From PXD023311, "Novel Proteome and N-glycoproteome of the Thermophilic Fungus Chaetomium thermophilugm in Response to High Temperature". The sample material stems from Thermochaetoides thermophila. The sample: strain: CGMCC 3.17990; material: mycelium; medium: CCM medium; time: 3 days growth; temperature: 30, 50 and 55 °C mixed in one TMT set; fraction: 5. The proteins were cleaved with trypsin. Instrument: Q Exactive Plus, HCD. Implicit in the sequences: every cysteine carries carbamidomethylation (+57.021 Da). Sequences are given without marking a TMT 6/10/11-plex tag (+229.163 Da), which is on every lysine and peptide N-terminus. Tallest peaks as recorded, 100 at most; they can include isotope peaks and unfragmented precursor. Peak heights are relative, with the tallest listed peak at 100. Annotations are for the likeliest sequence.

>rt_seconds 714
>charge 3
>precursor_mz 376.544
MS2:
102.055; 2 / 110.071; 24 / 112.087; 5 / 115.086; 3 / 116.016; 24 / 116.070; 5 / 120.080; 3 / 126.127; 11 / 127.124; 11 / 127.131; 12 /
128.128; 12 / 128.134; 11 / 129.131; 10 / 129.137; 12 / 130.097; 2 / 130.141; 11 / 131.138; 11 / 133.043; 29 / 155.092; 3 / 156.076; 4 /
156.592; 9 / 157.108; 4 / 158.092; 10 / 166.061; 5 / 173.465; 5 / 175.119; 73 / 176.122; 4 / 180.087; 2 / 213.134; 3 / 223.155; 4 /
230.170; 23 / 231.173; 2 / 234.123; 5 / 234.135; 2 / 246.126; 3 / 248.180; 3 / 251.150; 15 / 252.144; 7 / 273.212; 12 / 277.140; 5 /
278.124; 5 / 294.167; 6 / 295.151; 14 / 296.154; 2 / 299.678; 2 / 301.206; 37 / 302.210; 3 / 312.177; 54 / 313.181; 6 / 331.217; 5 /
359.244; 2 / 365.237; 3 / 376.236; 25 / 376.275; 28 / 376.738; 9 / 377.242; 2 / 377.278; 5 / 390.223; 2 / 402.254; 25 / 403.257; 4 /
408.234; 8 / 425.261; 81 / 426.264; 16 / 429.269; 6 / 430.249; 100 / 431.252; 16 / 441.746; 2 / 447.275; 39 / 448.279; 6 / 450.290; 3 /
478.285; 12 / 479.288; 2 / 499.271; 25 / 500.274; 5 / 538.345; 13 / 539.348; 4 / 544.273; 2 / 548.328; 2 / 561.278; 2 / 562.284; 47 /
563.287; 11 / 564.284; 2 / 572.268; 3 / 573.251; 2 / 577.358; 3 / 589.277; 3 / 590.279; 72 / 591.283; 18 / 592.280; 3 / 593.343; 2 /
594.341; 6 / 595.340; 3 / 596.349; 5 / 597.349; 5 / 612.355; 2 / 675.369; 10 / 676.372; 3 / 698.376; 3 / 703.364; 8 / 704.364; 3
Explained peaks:
175.119,y(1)
312.177,y(2)
156.592,y(2)++
425.261,y(3)
213.134,y(3)++
538.345,y(4)
698.376,y(5)
301.206,b(1)
430.249,b(2)
590.279,b(3)
703.364,b(4)
157.108,y(1)-H2O
158.092,y(1)-NH3
294.167,y(2)-H2O
295.151,y(2)-NH3
408.234,y(3)-NH3
572.268,b(3)-H2O
273.212,a(1)
402.254,a(2)
562.284,a(3)
675.369,a(4)
223.155,int LH-CO
251.150,int LH
102.055,immonium E
110.071,immonium H
112.087,immonium R-NH3
133.043,immonium C(cam)
230.170,whole tag
126.127,tag reporter
127.124,tag reporter
127.131,tag reporter
128.128,tag reporter
128.134,tag reporter
129.131,tag reporter
129.137,tag reporter
130.141,tag reporter
131.138,tag reporter
176.122,y(1) M+1
231.173,whole tag M+1
296.154,y(2)-NH3 M+1
302.210,b(1) M+1
313.181,y(2) M+1
403.257,a(2) M+1
426.264,y(3) M+1
431.252,b(2) M+1
539.348,y(4) M+1
563.287,a(3) M+1
591.283,b(3) M+1
676.372,a(4) M+1
704.364,b(4) M+1
Top hit: AECILHR (firm)
Modified residues: only the fixed ones
Molecular formula: C45[13C]4H83N14[15N]O13S
Calculated mass: 1126.6120 Da
Share of listed intensity explained: 74%
Cleavages seen: 6 of 6
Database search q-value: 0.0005
Protein: rRNA adenine N(6)-methyltransferase (CTHT_0049100, G0SB69)
Residues whose order the peaks leave open: none